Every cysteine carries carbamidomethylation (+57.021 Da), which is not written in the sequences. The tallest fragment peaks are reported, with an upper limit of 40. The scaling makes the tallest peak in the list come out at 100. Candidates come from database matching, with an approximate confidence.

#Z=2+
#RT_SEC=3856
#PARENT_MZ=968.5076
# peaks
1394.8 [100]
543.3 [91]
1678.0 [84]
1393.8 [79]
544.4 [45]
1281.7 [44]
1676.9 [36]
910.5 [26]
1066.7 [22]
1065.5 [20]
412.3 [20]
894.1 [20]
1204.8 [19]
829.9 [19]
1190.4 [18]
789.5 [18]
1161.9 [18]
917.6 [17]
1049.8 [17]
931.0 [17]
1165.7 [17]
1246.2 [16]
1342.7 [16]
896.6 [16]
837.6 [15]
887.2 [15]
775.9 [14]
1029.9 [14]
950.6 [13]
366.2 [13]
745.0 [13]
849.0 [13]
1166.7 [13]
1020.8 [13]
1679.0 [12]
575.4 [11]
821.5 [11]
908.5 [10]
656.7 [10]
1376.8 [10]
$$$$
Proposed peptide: VIGVESFGQFTDLPSVQL (90%)
Modified residues: none
Formula: C89H138N20O28
Calculated monoisotopic mass: 1934.9989 Da
Matched intensity: 31%
Bonds covered: 7 of 17
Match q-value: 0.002
Taxon: Acanthamoeba castellanii
Cleavage: one end was not made by the enzyme
Stretches of unproven order: V1-F7, F10-T11, P14-V16, Q17-L18
Annotation: 543.3 (y5), 1393.8 (b13), 1676.9 (b16), 1204.8 (y11), 789.5 (b8), 917.6 (b9), 1165.7 (b11), 1166.7 (b11 iso1), 656.7 (y6), 1376.8 (b13-NH3)

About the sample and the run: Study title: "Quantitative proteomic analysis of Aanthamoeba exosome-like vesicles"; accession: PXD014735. The sample was obtained from Acanthamoeba castellanii. Sample conditions: strain: ATCC 30010; material: extracellular vesicles from culture supernatant; medium: PYG medium (proteose peptone yeast extract glucose); extract: exosome-like vesicle protein, trypsin digest, desalted. The sample was digested using trypsin. Fragmentation by CID; spectra measured on LTQ Orbitrap. Fragment masses are of low resolution, good to about 0.5 m/z.